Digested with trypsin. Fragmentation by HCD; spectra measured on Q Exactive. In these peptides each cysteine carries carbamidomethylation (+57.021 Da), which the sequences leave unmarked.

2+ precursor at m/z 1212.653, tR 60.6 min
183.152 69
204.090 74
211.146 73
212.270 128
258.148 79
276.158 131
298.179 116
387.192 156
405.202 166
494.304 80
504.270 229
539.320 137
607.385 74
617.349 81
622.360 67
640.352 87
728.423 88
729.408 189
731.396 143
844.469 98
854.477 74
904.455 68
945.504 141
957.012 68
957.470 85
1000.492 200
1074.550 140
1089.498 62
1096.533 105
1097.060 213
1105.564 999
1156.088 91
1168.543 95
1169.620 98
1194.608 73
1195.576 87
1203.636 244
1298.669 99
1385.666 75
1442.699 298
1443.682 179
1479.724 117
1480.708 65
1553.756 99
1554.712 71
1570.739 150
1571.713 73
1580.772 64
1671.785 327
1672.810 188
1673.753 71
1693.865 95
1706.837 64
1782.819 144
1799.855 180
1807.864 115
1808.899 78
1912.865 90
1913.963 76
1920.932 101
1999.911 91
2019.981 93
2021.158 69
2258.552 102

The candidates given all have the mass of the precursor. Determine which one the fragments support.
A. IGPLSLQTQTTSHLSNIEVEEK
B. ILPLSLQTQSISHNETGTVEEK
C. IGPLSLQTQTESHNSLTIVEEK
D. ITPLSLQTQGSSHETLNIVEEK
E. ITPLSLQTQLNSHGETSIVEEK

It's D: ITPLSLQTQGSSHETLNIVEEK. Ion types: b and y; matched: 5 for A, 4 for B, 9 for C, 18 for D and 10 for E.

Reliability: high
Marked peaks: 258.148 y2-H2O; 276.158 y2; 387.192 y3-H2O; 405.202 y3; 494.304 b5-H2O; 504.270 y4; 607.385 b6-H2O; 617.349 y5; 731.396 y6; 844.469 y7; 854.477 b8; 904.455 b17 2+; 945.504 y8; 1000.492 y18 2+; 1074.550 y9; 1097.060 y20-NH3 2+; 1105.564 y20 2+; 1156.088 y21 2+; 1194.608 y10-NH3; 1203.636 p-H2O 2+; 1298.669 y11; 1385.666 y12; 1442.699 y13; 1479.724 b14; 1553.756 y14-NH3; 1570.739 y14; 1580.772 b15; 1671.785 y15; 1693.865 b16; 1782.819 y16-NH3; 1799.855 y16